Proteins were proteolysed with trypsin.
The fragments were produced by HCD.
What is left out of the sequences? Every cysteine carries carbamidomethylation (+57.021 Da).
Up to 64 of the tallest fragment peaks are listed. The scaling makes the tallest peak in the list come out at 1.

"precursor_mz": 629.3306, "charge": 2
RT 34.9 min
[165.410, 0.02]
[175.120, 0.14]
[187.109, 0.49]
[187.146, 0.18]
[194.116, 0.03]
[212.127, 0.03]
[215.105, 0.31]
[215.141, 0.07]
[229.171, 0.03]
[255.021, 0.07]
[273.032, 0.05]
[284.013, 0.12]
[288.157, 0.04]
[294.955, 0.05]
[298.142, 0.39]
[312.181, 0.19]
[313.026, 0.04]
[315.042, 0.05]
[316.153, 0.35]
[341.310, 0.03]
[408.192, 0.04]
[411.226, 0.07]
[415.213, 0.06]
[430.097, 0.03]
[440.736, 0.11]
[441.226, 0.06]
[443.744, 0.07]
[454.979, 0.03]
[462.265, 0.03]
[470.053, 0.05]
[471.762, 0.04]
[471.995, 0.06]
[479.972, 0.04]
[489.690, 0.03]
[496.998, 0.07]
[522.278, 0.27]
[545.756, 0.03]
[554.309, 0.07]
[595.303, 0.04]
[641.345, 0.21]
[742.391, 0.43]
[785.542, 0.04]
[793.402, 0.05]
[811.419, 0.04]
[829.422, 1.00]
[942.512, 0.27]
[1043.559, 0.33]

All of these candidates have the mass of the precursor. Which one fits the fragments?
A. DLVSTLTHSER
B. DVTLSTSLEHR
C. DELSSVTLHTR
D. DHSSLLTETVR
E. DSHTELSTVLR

The answer is DVTLSTSLEHR, option B. Matching the b and y ions to the spectrum gives 3 for A, 14 for B, 1 for C, 1 for D and 1 for E.

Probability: 0.99
Peak labels: {"175.120": "y1", "187.109": "a2", "187.146": "int. TL-CO", "215.105": "b2", "215.141": "int. TL", "288.157": "a3", "298.142": "b3-H2O", "312.181": "y2", "316.153": "b3", "411.226": "b4-H2O", "415.213": "y7^2+", "441.226": "y3", "471.762": "y8^2+", "522.278": "y9^2+", "554.309": "y4", "641.345": "y5", "742.391": "y6", "811.419": "y7-H2O", "829.422": "y7", "942.512": "y8", "1043.559": "y9"}